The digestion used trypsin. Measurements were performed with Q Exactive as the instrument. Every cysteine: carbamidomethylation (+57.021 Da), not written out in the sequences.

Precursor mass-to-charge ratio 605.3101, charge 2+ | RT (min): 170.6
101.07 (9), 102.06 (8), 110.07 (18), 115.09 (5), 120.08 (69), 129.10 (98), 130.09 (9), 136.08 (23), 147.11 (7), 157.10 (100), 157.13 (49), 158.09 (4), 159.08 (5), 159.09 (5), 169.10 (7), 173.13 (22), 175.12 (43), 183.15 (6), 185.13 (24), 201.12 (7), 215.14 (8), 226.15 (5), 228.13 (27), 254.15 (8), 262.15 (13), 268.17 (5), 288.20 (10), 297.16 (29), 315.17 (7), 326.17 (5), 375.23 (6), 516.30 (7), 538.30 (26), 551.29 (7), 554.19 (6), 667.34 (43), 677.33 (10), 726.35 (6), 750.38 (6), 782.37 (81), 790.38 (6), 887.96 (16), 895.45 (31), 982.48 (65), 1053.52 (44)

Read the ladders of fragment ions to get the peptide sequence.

Neutral mass 1208.606 Da (precursor m/z 605.3101, 2+).

Series: y; read from: C-terminus; start: water plus a proton (19.018):
y1 175.12: +156.10 = R
y2 262.15: +87.03 = S
y3 375.23: +113.08 = L/I
y4 538.30: +163.07 = Y
y5 667.34: +129.04 = E
y6 782.37: +115.03 = D
y7 895.45: +113.08 = L/I
y8 982.48: +87.03 = S
y9 1053.52: +71.04 = A
What remains between the final y ion and the whole peptide (MH+)? 156.09 = a gap (could be R, or G + V, in either order)

Reading from the N-terminal end, the b series starts at a proton (1.007):
b(n) 157.10: +156.09 = a gap (could be R, or G + V, in either order)
b(n) 228.13: +71.03 = A
b(n) 315.17: +87.04 = S

These singly charged ions give only part of the sequence: [gap 156.09]ASLDEYLSR. Leu and Ile weigh the same, so both are written L.

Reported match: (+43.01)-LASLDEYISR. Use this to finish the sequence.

The gap of 156.09 is (+43.01)-L, calculated 156.090.
The peptide's calculated mass is 1208.604 Da.

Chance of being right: 90%
Matched peaks:
imm(E) 102.06
a1 129.10
imm(Y) 136.08
b1 157.10
y1-NH3 158.09
int AS 159.08
int SL-CO 173.13
y1 175.12
int SL 201.12
b2 228.13
y2 262.15
b3-H2O 297.16
b3 315.17
y3 375.23
y4 538.30
y5 667.34
y6 782.37
y7 895.45
y8 982.48
y9 1053.52